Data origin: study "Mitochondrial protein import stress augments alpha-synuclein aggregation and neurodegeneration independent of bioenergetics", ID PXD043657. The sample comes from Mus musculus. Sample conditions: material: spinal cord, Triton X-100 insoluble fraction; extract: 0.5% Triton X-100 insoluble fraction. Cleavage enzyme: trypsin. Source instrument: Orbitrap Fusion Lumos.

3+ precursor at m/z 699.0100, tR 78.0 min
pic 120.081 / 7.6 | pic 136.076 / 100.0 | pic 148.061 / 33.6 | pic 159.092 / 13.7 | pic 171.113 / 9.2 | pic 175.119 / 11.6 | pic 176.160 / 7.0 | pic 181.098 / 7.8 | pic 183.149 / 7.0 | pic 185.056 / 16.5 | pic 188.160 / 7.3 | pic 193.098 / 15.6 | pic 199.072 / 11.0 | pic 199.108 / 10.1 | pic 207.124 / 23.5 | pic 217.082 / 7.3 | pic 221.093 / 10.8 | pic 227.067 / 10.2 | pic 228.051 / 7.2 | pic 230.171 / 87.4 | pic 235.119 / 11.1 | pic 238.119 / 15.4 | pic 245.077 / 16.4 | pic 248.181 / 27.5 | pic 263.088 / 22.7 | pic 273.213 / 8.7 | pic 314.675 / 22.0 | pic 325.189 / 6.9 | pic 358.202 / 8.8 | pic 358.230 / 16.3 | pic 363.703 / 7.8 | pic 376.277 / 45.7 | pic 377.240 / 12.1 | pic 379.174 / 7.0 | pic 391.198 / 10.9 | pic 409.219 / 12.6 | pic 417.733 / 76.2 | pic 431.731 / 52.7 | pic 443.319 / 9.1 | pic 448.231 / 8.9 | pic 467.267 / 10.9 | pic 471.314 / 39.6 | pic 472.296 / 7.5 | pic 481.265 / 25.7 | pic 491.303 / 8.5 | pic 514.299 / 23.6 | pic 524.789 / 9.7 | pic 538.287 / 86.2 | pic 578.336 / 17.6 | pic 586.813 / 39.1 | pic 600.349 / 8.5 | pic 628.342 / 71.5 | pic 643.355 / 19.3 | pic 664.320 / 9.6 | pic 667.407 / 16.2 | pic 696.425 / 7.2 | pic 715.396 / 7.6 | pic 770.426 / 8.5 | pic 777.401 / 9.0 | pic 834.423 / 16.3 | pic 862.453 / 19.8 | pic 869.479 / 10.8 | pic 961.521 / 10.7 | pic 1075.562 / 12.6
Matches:
  (+229.16)-FHNPHVNPLPTGYEDE | 0.99
Mods: a TMT 6/10/11-plex tag on the N-terminus | Formula: C92[13C]4H136N23[15N]O29 | Precursor mass error: +3.4 ppm | Share of listed intensity explained: 60% | Protein: Cytochrome c oxidase subunit 6A1, mitochondrial (Cox6a1, P43024) | Observed mass: 2094.008 Da | Peptide ends: one end was not made by the enzyme | Residues the ladder does not order: P4-H5, P10-E14
Annotation:
120.081	imm F
136.076	imm Y
148.061	y(1)
171.113	PT-28 internal
181.098	PT-18 internal
193.098	GY-28 internal
199.108	PT internal
207.124	PH-28 internal
221.093	GY internal
230.171	whole tag
235.119	PH internal
245.077	y(2)-18
263.088	y(2)
314.675	b(3)^2
325.189	NPL internal
377.240	b(1)
431.731	b(5)^2
448.231	NPHV internal
481.265	b(6)^2
514.299	b(2)
538.287	b(7)^2
586.813	b(8)^2
600.349	a(3)
628.342	b(3)
643.355	b(9)^2
862.453	b(5)
961.521	b(6)
1075.562	b(7)